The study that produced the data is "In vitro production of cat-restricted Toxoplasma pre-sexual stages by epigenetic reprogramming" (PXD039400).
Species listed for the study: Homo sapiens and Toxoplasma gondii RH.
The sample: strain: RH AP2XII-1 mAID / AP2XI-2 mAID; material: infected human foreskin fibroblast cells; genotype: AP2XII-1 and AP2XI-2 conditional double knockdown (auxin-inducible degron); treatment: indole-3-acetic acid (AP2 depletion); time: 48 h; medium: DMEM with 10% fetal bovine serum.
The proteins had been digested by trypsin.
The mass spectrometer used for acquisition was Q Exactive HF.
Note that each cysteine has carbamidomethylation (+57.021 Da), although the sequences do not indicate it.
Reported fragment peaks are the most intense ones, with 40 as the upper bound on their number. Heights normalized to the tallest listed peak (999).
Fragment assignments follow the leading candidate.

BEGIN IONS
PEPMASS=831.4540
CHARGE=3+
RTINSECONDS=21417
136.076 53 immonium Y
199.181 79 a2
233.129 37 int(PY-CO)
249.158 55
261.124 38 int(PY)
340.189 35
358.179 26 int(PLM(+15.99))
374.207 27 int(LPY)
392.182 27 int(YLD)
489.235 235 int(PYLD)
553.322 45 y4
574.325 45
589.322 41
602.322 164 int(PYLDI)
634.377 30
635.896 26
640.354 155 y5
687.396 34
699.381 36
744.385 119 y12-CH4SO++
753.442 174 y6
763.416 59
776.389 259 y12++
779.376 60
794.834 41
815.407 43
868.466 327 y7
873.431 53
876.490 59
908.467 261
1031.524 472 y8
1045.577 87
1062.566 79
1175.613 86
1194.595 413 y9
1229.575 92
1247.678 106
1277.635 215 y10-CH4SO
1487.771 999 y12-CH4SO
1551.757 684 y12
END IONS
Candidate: LILPYLDIPLM(+15.99)YYDLSIQHR, 0.90
Modified residues: oxidation on M11
Formula: C118H182N26O31S
Theoretical neutral mass: 2491.3185 Da
Mass error: +8.7 ppm
Matched intensity: 77%
Bond coverage: 7 of 19
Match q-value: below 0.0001
Protein: isocitrate dehydrogenase (NADP(+)) (BN1205_086250, A0A0F7UZR3)
Species: Toxoplasma gondii